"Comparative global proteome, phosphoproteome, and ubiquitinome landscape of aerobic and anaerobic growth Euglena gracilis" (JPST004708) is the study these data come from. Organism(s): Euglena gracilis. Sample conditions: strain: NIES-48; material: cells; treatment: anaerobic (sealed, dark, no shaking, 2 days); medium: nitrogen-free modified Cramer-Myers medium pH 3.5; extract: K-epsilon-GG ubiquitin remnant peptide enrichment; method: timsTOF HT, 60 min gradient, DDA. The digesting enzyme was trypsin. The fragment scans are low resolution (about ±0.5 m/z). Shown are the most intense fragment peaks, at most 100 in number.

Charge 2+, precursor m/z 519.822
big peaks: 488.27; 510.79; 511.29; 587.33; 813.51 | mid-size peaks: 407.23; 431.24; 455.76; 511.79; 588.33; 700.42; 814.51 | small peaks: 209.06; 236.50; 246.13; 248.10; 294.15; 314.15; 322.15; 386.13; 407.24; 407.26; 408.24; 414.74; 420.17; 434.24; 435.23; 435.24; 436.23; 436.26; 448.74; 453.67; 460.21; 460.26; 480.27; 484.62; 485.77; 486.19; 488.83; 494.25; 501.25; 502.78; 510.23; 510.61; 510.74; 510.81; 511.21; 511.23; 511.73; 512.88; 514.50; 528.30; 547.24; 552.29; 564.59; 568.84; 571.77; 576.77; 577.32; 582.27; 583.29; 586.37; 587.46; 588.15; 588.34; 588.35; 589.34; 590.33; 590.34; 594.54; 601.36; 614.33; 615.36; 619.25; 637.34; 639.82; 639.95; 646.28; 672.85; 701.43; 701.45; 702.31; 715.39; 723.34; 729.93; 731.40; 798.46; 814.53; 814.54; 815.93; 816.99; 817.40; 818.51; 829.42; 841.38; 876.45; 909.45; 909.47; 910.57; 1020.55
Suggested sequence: QPLIVK(+114.04)AR (prob. 99%)
Modifications: a diglycine remnant of ubiquitin on K6
Chemical formula: C46H83N15O12
Bond coverage: 6 of 7
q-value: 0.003
Residues the ladder does not order: A7-R8
Annotation:
587.33 → y4
510.79 → prec-H2O++
488.27 → y3
813.51 → y6
407.23 → y6++
511.79 → prec-NH3++
700.42 → y5
814.51 → y6 isotope
455.76 → y7++
701.43 → y5 isotope
246.13 → y2
322.15 → b3-NH3
910.57 → y7
435.24 → b4-NH3
209.06 → b2-NH3
434.24 → b4-H2O